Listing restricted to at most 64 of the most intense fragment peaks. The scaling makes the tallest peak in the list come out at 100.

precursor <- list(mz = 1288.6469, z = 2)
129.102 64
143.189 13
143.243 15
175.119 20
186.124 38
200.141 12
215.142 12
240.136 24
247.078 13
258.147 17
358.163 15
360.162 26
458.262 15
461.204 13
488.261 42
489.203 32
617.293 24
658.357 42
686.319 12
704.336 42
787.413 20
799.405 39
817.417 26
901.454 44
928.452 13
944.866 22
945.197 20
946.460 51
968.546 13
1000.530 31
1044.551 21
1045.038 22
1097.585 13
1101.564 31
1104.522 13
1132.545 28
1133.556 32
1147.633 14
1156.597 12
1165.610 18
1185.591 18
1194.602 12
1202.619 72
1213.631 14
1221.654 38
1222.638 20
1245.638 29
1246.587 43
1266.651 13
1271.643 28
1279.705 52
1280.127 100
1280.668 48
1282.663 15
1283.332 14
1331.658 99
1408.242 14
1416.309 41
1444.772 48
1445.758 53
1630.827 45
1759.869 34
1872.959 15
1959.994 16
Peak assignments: [(175.119, "y1"), (240.136, "internal EK-H2O"), (247.078, "b2"), (258.147, "internal EK"), (358.163, "internal DLE"), (360.162, "b3"), (458.262, "internal LEKS"), (488.261, "y5"), (489.203, "b4"), (617.293, "b5"), (658.357, "y7"), (686.319, "b6-H2O"), (704.336, "b6"), (787.413, "y8"), (799.405, "b7-H2O"), (817.417, "b7"), (901.454, "y9"), (928.452, "b8-H2O"), (946.460, "b8"), (1000.530, "y10"), (1044.551, "y19 2+"), (1045.038, "b18 2+"), (1101.564, "y11"), (1132.545, "b9"), (1133.556, "b9 isotope"), (1156.597, "y21-H2O 2+"), (1165.610, "y21 2+"), (1185.591, "y12-NH3"), (1202.619, "y12"), (1245.638, "b10"), (1280.127, "p-NH3 2+"), (1331.658, "y13"), (1444.772, "y14"), (1630.827, "y15"), (1759.869, "y16"), (1872.959, "y17"), (1959.994, "y18")]
Ranking:
- MDLEKSIEWIETTVNEGIGQGAR: 99%
Modified residues: none
Calculated mass: 2575.2588 Da
Error: +7.9 ppm
Explained intensity: 64%
Bonds covered: 17 of 22
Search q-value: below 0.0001
Species: Methanococcus maripaludis
Residues the ladder does not order: M1-D2, G17-I18, G19-A22

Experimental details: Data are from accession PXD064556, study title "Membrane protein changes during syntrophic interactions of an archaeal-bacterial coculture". The study covers Nitratidesulfovibrio vulgaris str. Hildenborough and Methanococcus maripaludis S2. Recorded for this sample: treatment: monoculture; material: whole cells; medium: CCMA medium, anaerobic, 37 °C; time: stationary phase. Enzyme: trypsin. The spectra come from Orbitrap Exploris 480, and fragmentation was by HCD.